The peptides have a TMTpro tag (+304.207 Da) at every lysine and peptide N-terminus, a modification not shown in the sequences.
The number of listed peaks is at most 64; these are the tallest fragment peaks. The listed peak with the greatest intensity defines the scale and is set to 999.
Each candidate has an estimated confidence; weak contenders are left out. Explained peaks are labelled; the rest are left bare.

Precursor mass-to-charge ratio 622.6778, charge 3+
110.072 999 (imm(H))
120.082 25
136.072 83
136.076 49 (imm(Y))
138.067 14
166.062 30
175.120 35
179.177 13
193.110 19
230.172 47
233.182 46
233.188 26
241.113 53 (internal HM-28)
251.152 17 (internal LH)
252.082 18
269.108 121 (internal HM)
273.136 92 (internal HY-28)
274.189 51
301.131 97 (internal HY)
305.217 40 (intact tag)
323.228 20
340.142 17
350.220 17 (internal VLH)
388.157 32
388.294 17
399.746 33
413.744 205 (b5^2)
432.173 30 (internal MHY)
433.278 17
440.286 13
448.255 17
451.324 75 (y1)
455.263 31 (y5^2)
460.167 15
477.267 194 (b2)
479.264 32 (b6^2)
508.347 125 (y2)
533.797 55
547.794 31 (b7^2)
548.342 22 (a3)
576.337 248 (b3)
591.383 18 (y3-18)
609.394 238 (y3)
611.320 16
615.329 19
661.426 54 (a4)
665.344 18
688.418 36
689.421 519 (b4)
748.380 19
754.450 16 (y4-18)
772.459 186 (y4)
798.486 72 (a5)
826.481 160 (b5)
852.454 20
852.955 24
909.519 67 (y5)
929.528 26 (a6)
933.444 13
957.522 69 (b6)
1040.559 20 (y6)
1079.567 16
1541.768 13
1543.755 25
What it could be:
  GDVLHMHYTGK | 90%
Formula: C71[13C]14H134N18[15N]4O22S | Explained intensity: 82% | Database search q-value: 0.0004 | Observed mass: 1865.012 Da

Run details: The sample comes from Mus musculus. Recorded for this sample: material: whole brain. Proteins were proteolysed with trypsin. Mass spectrometer: Q Exactive HF-X. Fragmentation method: HCD.